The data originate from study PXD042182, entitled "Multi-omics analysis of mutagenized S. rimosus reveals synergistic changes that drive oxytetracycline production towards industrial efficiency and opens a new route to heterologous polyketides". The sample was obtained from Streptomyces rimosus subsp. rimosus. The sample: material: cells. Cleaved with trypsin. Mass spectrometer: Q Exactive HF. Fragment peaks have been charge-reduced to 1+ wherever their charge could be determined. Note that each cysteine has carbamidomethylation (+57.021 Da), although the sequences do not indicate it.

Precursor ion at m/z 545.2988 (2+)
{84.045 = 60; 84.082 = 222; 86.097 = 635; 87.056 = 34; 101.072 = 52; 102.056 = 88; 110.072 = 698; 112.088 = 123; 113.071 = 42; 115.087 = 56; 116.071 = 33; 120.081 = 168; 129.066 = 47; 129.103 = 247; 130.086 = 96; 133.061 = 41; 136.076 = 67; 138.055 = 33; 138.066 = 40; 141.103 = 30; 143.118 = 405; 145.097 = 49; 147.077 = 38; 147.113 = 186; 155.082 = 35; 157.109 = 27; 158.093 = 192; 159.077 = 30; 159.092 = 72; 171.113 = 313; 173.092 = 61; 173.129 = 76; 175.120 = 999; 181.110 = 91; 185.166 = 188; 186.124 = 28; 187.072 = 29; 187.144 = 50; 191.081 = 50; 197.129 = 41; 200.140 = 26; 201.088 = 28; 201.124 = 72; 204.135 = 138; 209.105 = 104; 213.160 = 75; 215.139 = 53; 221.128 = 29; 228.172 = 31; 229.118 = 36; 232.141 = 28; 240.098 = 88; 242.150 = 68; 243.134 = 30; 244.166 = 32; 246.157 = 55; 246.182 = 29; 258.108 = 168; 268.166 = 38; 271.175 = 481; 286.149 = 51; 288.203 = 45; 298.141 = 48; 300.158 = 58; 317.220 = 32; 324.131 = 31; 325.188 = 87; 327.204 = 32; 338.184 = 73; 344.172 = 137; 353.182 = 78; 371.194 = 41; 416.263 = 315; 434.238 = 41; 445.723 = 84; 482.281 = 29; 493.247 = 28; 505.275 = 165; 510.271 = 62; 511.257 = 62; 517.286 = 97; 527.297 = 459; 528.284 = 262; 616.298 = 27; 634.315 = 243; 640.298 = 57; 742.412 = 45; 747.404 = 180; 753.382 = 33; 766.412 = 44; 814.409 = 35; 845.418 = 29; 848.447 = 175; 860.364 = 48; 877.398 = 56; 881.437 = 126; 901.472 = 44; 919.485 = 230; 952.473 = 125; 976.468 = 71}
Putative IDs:
* AVATLEASTAR (99%)
Mods: none | Molecular formula: C45H80N14O17 | Theoretical neutral mass: 1088.5826 Da | Precursor mass error: +0.4 ppm | Bonds covered: 8 of 10 | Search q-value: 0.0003 | Protein's organism: Streptomyces rimosus | Precursor neutral mass: 1088.583 Da
Labelled peaks: immonium E-H2O = 84.045, immonium L/I = 86.097, immonium E = 102.056, immonium R-NH3 = 112.088, a2 = 143.118, y1-H2O = 157.109, y1-NH3 = 158.093, b2 = 171.113, y1 = 175.120, b3 = 242.150, y2 = 246.157, b4-H2O = 325.188, y4 = 434.238, y5 = 505.275, y6 = 634.315, y7 = 747.404, y8 = 848.447, y9-H2O = 901.472, y9 = 919.485